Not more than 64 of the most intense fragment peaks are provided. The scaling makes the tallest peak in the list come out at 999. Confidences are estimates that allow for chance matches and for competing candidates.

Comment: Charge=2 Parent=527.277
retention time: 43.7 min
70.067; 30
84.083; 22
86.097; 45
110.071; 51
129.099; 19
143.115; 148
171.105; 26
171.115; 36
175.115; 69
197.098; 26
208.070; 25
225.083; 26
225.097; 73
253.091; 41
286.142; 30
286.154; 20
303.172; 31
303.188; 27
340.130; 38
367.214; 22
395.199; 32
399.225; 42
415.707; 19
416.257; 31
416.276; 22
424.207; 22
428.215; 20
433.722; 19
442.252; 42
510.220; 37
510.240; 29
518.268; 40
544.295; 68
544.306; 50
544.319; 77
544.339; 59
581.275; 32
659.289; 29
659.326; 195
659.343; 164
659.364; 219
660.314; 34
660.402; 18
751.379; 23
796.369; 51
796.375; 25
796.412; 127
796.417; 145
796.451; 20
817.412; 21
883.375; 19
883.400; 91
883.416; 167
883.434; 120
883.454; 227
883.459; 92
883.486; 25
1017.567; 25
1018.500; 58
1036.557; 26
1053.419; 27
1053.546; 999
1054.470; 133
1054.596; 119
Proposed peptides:
* GISHDQIQR, firm
Calculated monoisotopic mass: 1052.5363 Da
Intensity explained: 45%
Backbone bonds with an ion: 7 of 8
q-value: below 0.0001
Protein's organism: Limosilactobacillus reuteri
Order not shown by the fragments: G1-I2
Peak assignments: 86.10 [imm(L/I)] | 110.07 [imm(H)] | 143.12 [a2] | 171.12 [b2] | 175.12 [y1] | 286.15 [y2-NH3] | 303.17 [y2] | 395.20 [b4] | 399.23 [y3-NH3] | 416.26 [y3] | 433.72 [y7-NH3 2+] | 510.24 [b5] | 518.27 [prec-H2O 2+] | 544.32 [y4] | 659.34 [y5] | 751.38 [b7] | 796.41 [y6] | 883.43 [y7] | 1053.55 [prec]

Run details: Sample details: organism: Lactobacillus reuteri; strain: ATCC 23272; material: cell pellet; time: 60 h growth; medium: MRS broth, anaerobic. Enzymatic digestion was performed using trypsin. The instrument was TripleTOF 5600.